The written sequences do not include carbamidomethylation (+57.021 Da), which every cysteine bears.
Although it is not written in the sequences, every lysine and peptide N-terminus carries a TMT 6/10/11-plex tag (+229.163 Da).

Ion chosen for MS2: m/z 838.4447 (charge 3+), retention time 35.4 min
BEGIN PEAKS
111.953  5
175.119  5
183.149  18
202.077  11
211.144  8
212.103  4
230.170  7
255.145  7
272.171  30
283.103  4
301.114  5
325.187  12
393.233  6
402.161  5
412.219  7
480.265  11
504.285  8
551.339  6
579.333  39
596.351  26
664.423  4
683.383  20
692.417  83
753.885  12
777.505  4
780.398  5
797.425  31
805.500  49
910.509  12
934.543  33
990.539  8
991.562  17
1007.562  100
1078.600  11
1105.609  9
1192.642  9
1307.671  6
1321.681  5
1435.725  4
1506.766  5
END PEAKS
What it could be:
1. YSVLIEGNTDNAPLNSPNLPR (high)
Mods: only the fixed ones; Formula: C107[13C]4H178N29[15N]O36; Calculated mass: 2512.3125 Da; Backbone bonds with an ion: 18 of 20; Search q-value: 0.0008; From protein: OmpA-like domain-containing protein (EU348_01860, A0A411DI26); Precursor neutral mass: 2512.312 Da
Peak assignments:
BEGIN PEAKS
111.953  5 = none
175.119  5 = y1
183.149  18 = int(PL-CO)
202.077  11 = none
211.144  8 = int(PL)
212.103  4 = int(PN)
230.170  7 = whole tag
255.145  7 = y2-NH3
272.171  30 = y2
283.103  4 = int(EGN-H2O)
301.114  5 = int(EGN)
325.187  12 = int(PLN)
393.233  6 = b1
402.161  5 = int(EGNT)
412.219  7 = int(PLNS)
480.265  11 = b2
504.285  8 = y9++
551.339  6 = a3
579.333  39 = b3
596.351  26 = y5
664.423  4 = a4
683.383  20 = y6
692.417  83 = b4
753.885  12 = none
777.505  4 = a5
780.398  5 = y7-NH3
797.425  31 = y7
805.500  49 = b5
910.509  12 = y8
934.543  33 = b6
990.539  8 = y9-NH3
991.562  17 = b7
1007.562  100 = y9
1078.600  11 = y10
1105.609  9 = b8
1192.642  9 = y11
1307.671  6 = y12
1321.681  5 = b10
1435.725  4 = b11
1506.766  5 = b12
END PEAKS

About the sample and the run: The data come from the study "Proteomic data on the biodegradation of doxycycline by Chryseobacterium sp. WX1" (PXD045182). Species: Chryseobacterium sp. P567. Sample details: strain: WX1; material: cells; time: 24 h; medium: doxycycline degradation medium. Protease used: trypsin. These are HCD spectra acquired on Orbitrap Exploris 480.